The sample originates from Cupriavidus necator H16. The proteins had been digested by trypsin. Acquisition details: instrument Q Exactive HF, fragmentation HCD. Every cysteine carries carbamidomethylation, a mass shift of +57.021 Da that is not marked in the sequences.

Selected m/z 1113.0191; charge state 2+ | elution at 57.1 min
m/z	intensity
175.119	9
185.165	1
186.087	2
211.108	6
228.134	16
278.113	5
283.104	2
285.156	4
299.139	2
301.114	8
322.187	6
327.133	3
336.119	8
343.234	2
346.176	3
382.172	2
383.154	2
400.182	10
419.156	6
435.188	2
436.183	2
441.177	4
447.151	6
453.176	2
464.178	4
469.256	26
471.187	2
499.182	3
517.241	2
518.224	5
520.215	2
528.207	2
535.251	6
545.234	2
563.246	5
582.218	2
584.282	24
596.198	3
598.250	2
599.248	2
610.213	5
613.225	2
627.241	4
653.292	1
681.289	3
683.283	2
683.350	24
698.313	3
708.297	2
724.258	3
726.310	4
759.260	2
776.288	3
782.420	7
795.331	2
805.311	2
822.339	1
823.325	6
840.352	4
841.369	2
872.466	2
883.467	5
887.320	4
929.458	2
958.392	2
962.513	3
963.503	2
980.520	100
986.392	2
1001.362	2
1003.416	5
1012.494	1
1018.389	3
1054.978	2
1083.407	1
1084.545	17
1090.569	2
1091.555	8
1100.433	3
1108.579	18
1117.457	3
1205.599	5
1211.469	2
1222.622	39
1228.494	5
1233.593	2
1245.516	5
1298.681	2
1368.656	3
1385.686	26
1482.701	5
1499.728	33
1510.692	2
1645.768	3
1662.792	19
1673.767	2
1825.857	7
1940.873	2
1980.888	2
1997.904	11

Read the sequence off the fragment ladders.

The precursor at m/z 1113.0191, charge 2+, has a neutral mass of 2224.024 Da.

In the y series, reading runs from the C-terminus and begins at water plus a proton (19.018):
y1 175.119: +156.101 = R
y2 322.187: +147.068 = F
y3 469.256: +147.069 = F
y4 584.282: +115.026 = D
y5 683.350: +99.068 = V
y6 782.420: +99.070 = V
y7 883.467: +101.047 = T
y8 980.520: +97.053 = P
y9 1108.579: +128.059 = Q
y10 1222.622: +114.043 = N
y11 1385.686: +163.064 = Y
y12 1499.728: +114.042 = N
y13 1662.792: +163.064 = Y
y14 1825.857: +163.065 = Y
y15 1940.873: +115.016 = D
y16 1997.904: +57.031 = G
Going from the last y ion to the whole peptide (MH+): 227.13 = a gap that could be A + R, or L/I + N, or Q + V

b series, N-terminal residue first, counted from a proton (1.007):
b2 228.134: +227.127 = a gap that could be A + R, or L/I + N, or Q + V
b3 285.156: +57.022 = G
b4 400.182: +115.026 = D
b5 563.246: +163.064 = Y
b6 726.310: +163.064 = Y
b7 840.352: +114.042 = N
b8 1003.416: +163.064 = Y
b9 1117.457: +114.041 = N
b10 1245.516: +128.059 = Q

Putting the steps together: [227.127 Da]GDYYNYNQPTVVDFFR. This is not a full sequence.

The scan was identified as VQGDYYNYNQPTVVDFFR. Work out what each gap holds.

VQ accounts for the 227.127 gap (calc. 227.127).
Peptide mass: 2224.023 Da (calculated).

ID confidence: high
Fragment matches: 175.119 -> y1; 186.087 -> internal QG; 211.108 -> b2-NH3; 228.134 -> b2; 278.113 -> internal YN; 285.156 -> b3; 299.139 -> internal YY-CO; 301.114 -> internal QGD; 322.187 -> y2; 327.133 -> internal YY; 336.119 -> internal GDY; 382.172 -> b4-H2O; 383.154 -> b4-NH3; 400.182 -> b4; 441.177 -> internal YYN; 464.178 -> internal QGDY; 469.256 -> y3; 499.182 -> internal GDYY; 520.215 -> internal NYNQ; 535.251 -> a5; 545.234 -> b5-H2O; 563.246 -> b5; 584.282 -> y4; 683.350 -> y5; 698.313 -> a6; 708.297 -> b6-H2O; 726.310 -> b6; 782.420 -> y6; 822.339 -> b7-H2O; 823.325 -> b7-NH3; 840.352 -> b7; 883.467 -> y7; 962.513 -> y8-H2O; 980.520 -> y8; 986.392 -> b8-NH3; 1003.416 -> b8; 1054.978 -> y17-NH3²⁺; 1090.569 -> y9-H2O; 1091.555 -> y9-NH3; 1100.433 -> b9-NH3; 1108.579 -> y9; 1117.457 -> b9; 1205.599 -> y10-NH3; 1222.622 -> y10; 1228.494 -> b10-NH3; 1245.516 -> b10; 1368.656 -> y11-NH3; 1385.686 -> y11; 1482.701 -> y12-NH3; 1499.728 -> y12; 1645.768 -> y13-NH3; 1662.792 -> y13; 1825.857 -> y14; 1940.873 -> y15; 1980.888 -> y16-NH3; 1997.904 -> y16